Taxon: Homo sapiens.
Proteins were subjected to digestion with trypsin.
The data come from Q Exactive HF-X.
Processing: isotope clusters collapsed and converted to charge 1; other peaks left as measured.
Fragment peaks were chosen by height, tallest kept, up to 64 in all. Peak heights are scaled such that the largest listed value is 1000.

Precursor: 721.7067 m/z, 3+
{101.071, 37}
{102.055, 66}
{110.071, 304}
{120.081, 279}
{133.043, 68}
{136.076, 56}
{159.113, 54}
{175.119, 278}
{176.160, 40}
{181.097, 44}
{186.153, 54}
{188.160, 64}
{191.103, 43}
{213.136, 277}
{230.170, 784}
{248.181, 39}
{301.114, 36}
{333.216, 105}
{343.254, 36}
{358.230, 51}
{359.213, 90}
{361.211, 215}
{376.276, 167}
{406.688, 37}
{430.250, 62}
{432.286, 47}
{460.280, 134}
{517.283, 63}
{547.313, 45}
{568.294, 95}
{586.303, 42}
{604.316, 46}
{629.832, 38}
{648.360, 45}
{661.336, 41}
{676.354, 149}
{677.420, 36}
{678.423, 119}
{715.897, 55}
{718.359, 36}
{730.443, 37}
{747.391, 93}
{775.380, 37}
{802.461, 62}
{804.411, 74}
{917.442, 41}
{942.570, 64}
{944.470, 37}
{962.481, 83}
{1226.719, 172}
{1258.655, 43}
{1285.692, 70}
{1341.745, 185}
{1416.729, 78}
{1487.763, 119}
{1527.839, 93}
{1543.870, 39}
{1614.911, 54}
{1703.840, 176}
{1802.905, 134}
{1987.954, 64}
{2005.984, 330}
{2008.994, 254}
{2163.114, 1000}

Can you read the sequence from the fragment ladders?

The precursor, m/z 721.7067 with charge state 3+, has neutral mass 2162.098 Da.

For the y series, read from the C-terminus and start from water plus a proton (19.018):
y1 175.119: +156.101 = R
y 1258.655: +1083.536 = a gap of unknown composition
y 1416.729: +158.074 = maybe A + S, or G + T; order not shown
y 1487.763: +71.034 = A
y 1703.840: +216.077 = maybe D + T, or E + S; order not shown
y 1802.905: +99.065 = V
Going from the last y ion to the whole peptide (MH+): 360.20 = M with the terminal +229.16

b ladder from the N-terminus, baseline proton = 1.007:
b1 361.211: +360.204 = M with the terminal +229.16
b2 460.280: +99.069 = V
b3 547.313: +87.033 = S
b4 676.354: +129.041 = E
b5 747.391: +71.037 = A
b6 804.411: +57.020 = G
b8 962.481: +158.070 = maybe A + S, or G + T; order not shown

The complement of y 1258.655 lies 101.05 from b 804.411: T
The complement of y 1258.655 lies 57.02 from b 962.481: G
The complement of y 175.119 lies 1026.51 from b 962.481: a gap of unknown composition

Together the steps give (tmt)-MVSEAGTG[1026.51]R, with each open stretch written as its mass.

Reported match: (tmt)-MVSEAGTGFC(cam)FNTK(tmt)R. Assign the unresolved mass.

- FC(cam)FNTK(tmt): calculated 1026.516, observed 1026.51
Total: 2162.102 Da calculated, 2162.098 Da from the precursor.

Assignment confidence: confident
Annotation:
175.119  y1
1258.655  y8
629.832  y8(2+)
1416.729  y10
1487.763  y11
1703.840  y13
1802.905  y14
361.211  b1
460.280  b2
547.313  b3
676.354  b4
747.391  b5
804.411  b6
962.481  b8
730.443  y4-NH3
944.470  b8-H2O
333.216  a1
432.286  a2
648.360  a4
2163.114  parent
102.055  imm. E
120.081  imm. F
133.043  imm. C(cam)
230.170  tag ion